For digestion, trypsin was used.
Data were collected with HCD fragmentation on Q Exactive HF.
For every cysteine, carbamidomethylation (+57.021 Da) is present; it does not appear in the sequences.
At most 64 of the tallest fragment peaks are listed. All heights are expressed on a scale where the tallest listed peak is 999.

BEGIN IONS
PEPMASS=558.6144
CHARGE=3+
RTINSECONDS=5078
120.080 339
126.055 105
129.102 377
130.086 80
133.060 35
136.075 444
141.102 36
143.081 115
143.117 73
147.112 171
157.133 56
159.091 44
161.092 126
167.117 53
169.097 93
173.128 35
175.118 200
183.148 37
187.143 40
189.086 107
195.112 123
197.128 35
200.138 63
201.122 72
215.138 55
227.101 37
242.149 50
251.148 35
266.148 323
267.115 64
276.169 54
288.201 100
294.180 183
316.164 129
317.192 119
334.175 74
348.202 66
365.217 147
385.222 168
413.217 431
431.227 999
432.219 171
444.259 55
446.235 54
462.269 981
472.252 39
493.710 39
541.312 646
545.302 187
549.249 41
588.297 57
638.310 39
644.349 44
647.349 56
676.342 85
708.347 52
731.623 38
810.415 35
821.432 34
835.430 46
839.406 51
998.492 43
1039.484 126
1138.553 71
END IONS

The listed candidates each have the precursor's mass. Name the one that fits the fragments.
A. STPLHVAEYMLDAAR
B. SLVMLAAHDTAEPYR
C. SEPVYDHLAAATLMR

Final answer: A, STPLHVAEYMLDAAR. b and y ions matched to peaks: 12 for A, 3 for B and 1 for C.

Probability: 99%
Peaks accounted for: [(136.075, "imm(Y)"), (175.118, "y1"), (545.302, "y5"), (432.219, "y4"), (1039.484, "y9"), (161.092, "a2"), (317.192, "y3"), (189.086, "b2"), (676.342, "y6"), (1138.553, "y10"), (348.202, "internal-PLH"), (647.349, "internal-PLHVAE"), (839.406, "y7"), (835.430, "b8"), (998.492, "b9"), (638.310, "y11++")]